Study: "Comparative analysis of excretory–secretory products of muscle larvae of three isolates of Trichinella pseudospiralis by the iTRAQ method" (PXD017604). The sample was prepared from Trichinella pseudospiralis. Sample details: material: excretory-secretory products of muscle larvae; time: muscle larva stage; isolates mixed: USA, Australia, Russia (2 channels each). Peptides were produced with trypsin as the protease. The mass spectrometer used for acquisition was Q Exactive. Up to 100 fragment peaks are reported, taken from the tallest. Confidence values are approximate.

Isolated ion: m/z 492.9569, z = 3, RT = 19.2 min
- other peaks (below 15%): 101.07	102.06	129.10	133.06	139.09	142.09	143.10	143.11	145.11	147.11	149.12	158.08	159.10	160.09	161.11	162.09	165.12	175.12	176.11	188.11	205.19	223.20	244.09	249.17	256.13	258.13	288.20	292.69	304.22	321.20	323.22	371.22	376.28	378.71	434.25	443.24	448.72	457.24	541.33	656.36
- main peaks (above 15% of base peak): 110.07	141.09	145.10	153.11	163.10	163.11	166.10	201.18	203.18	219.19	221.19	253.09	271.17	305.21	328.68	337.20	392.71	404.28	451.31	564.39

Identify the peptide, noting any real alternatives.
1) [iTRAQ8plex]-VHDQEIK[iTRAQ8plex] | 95%

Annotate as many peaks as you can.
451.31 → y1
564.39 → y2
404.28 → b1
541.33 → b2
271.17 → b2²⁺
656.36 → b3
328.68 → b3²⁺
392.71 → b4²⁺
457.24 → b5²⁺
448.72 → b5-NH3²⁺
376.28 → a1
101.07 → Q immonium
102.06 → E immonium
110.07 → H immonium
305.21 → tag ion

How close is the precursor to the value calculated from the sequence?
The error is -4.7 ppm, given a calculated m/z of 492.9592.

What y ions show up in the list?
y1 and y2.

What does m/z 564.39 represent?
m/z 564.39, ion y2, the last 2 residues (IK), charge 1+.

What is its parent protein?
Intermediate filament protein ifa-1 (ifa-1, A0A0V1F7E5), residues 307 to 313.